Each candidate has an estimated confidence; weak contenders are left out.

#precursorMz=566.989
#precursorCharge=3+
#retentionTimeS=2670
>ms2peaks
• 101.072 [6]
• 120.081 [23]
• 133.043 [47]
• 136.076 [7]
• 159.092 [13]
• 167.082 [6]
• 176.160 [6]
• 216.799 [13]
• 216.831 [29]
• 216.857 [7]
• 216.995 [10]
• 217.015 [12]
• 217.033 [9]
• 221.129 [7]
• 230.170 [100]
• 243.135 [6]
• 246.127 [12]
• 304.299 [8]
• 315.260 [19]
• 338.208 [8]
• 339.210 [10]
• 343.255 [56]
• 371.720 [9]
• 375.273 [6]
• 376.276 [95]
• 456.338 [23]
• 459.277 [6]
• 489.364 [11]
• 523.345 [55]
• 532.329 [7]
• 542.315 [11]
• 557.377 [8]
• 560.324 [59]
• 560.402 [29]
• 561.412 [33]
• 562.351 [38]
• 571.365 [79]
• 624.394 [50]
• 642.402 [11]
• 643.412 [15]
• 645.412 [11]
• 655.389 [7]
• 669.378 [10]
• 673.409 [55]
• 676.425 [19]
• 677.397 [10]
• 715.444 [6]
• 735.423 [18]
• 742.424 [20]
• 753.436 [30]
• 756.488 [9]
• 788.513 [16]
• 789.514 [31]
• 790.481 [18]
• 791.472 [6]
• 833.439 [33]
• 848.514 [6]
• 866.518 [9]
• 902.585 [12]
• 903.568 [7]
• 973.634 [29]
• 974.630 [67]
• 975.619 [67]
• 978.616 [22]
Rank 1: (+229.16)-TAGTIC(+57.02)LETFK(+229.16)
Certainty: confident, 99%
PTMs: a TMT 6/10/11-plex tag on the N-terminus, carbamidomethylation on C6 and a TMT 6/10/11-plex tag on K11; Explained intensity: 42%; Cleavages seen: 8 of 10; Neutral mass: 1697.945 Da; Order not fixed by the main ion series: T1-G3
Annotation: Imm-F = 120.081, Imm-C(cam) = 133.043, whole tag = 230.170, y1 = 376.276, b3 = 459.277, y2 = 523.345, a4 = 532.329, b4-H2O = 542.315, b4 = 560.324, y3 = 624.394, a5 = 645.412, b5 = 673.409, y4-H2O = 735.423, y4 = 753.436, b6 = 833.439, y5-H2O = 848.514, y5 = 866.518

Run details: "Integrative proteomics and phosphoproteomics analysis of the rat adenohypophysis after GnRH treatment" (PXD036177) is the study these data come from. The sample was sourced from Rattus norvegicus. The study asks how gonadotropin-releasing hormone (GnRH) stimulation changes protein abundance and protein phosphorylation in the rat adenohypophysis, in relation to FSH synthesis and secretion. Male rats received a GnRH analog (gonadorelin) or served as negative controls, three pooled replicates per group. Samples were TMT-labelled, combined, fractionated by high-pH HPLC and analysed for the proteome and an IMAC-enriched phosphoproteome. Sample details: material: adenohypophysis; multiplexed conditions: negative control and GnRH (gonadorelin) treated. Proteolysis was carried out with trypsin. The peptide ions were fragmented by HCD; the mass spectrometer was Q Exactive HF.